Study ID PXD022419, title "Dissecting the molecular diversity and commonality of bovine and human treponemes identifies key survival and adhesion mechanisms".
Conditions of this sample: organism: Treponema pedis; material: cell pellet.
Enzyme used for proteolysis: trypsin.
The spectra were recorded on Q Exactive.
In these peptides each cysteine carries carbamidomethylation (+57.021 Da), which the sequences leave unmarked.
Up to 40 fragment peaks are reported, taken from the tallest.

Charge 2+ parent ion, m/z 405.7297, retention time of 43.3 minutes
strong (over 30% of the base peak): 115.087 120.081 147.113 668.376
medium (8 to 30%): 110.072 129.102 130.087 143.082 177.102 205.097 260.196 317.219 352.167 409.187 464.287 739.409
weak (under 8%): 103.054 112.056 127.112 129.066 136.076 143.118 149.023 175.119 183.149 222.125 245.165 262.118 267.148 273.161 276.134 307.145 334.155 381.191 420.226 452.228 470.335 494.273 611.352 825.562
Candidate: AAGFFGIK
Probability: 99%
Molecular formula: C40H59N9O9
Theoretical neutral mass: 809.4436 Da
Precursor mass error: +1.6 ppm
Cleavages seen: 7 of 7
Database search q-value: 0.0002
Order taken from the database: none
Fragment annotation: 115.09 a2, 120.08 immonium F, 129.07 int(AG), 129.10 y1-H2O, 130.09 y1-NH3, 143.08 b2, 147.11 y1, 177.10 int(GF-CO), 205.10 int(GF), 260.20 y2, 276.13 int(AGF), 317.22 y3, 352.17 int(GFF), 409.19 int(GFFG), 464.29 y4, 611.35 y5, 668.38 y6, 739.41 y7